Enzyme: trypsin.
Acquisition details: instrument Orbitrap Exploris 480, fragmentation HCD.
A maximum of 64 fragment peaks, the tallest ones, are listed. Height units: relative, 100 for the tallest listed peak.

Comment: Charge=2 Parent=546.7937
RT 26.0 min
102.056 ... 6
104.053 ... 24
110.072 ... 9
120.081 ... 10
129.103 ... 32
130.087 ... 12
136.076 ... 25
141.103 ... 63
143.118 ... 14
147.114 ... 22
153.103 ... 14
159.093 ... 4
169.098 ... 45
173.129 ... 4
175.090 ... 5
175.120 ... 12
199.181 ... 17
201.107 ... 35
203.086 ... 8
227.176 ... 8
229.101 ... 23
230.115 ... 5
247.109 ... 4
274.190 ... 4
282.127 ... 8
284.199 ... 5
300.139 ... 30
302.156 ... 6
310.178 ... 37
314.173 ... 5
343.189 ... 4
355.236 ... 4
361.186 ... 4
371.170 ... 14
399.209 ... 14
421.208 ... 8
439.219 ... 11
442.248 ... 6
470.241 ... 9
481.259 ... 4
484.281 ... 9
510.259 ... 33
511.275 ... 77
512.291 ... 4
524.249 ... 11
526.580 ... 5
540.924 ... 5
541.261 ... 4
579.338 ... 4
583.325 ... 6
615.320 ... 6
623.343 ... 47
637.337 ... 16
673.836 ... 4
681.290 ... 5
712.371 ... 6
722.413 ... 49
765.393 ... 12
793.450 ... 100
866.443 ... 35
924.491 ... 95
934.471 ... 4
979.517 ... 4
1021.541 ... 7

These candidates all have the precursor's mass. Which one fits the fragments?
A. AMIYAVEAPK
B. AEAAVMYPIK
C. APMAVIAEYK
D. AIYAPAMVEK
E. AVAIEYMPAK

Chosen: C (APMAVIAEYK). Looking at matched b and y ions, we get 4 for A, 3 for B, 14 for C, 3 for D and 5 for E.

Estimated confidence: very strong
Explained peaks:
102.056 → imm. E
104.053 → imm. M
129.103 → y1-H2O
130.087 → y1-NH3
136.076 → imm. Y
141.103 → a2
147.114 → y1
169.098 → b2
175.090 → internal-MA-CO
201.107 → internal-PM-CO
203.086 → internal-MA
229.101 → internal-PM
282.127 → b3-H2O
284.199 → internal-AVI
300.139 → b3
302.156 → internal-MAV
310.178 → y2
314.173 → internal-IAE
355.236 → internal-AVIA
399.209 → internal-PMAV
421.208 → y3-H2O
439.219 → y3
442.248 → a5
470.241 → b5
510.259 → y4
511.275 → y9^2
512.291 → internal-PMAVI
583.325 → b6
623.343 → y5
722.413 → y6
765.393 → b8-H2O
793.450 → y7
924.491 → y8
1021.541 → y9
Probable co-eluting peptide: LLTQLYGER/2 at m/z 546.81, with y1 175.120, b2 227.176, y3 361.186, y4 524.249, y5 637.337, y7 866.443